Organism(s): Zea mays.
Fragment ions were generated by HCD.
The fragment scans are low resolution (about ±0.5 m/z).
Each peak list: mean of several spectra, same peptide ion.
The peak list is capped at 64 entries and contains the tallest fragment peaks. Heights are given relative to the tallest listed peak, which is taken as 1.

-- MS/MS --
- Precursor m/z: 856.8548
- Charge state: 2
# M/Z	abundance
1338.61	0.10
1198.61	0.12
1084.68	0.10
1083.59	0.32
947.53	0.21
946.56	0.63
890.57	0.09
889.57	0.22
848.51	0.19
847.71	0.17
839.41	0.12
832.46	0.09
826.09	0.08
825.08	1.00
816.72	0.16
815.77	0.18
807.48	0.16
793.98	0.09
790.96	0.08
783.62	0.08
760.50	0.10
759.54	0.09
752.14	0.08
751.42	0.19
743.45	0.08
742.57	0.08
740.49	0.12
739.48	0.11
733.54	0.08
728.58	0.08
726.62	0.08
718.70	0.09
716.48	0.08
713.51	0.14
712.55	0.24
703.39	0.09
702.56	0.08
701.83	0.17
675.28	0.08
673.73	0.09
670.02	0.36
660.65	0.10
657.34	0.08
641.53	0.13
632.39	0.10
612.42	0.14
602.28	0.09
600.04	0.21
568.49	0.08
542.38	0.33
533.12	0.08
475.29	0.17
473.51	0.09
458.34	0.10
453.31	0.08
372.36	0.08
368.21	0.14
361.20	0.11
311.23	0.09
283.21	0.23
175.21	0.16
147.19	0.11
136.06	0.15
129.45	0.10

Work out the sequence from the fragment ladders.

The precursor sits at m/z 856.8548 with charge 2+, so the neutral mass is 1711.695 Da.

We read the y series from the C-terminus, starting from water plus a proton (19.018):
y1 175.21: +156.19 = R
y2 361.20: +185.99 = W
y3 475.29: +114.09 = N
y4 612.42: +137.13 = H
y6 832.46: +220.04 = maybe G + Y; order not shown
y7 889.57: +57.11 = G
y8 946.56: +56.99 = G
y9 1083.59: +137.03 = H
y10 1198.61: +115.02 = D
Remainder from the last y ion to MH+: 514.09 = an unassigned stretch

Starting from a proton (1.007), the b series reads from the N-terminus:
b2 311.23: +310.22 = maybe F + Y, or M(+15.99) + Y; order not shown
b3 368.21: +56.98 = G

b 368.21 plus y 1198.61 differs from the neutral mass plus two protons by 146.89 = a gap consistent with F, or M(+15.99)

Partial sequence: (310.22 Da)G(146.89 Da)DHGG(220.04 Da)HNWR.

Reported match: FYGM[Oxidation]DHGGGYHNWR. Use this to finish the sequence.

310.22 = FY (calculated 310.132)
146.89 = M[Oxidation] (calculated 147.035)
220.04 = GY (calculated 220.085)
Its calculated mass is 1711.695 Da, and the precursor gives 1711.695.

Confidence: 99%
Interpreted peaks: y8 at 946.56; y9²⁺ at 542.38; y9 at 1083.59; a2 at 283.21; y7 at 889.57; y8 iso1 at 947.53; y10²⁺ at 600.04; y3 at 475.29; y12²⁺ at 701.83; y1 at 175.21; immonium Y at 136.06; y4 at 612.42; b3 at 368.21; y10 at 1198.61; y2 at 361.20; y9 iso1 at 1084.68; y3-NH3 at 458.34; y6 at 832.46; y7 iso1 at 890.57; b2 at 311.23; a5 at 602.28; y13²⁺ at 783.62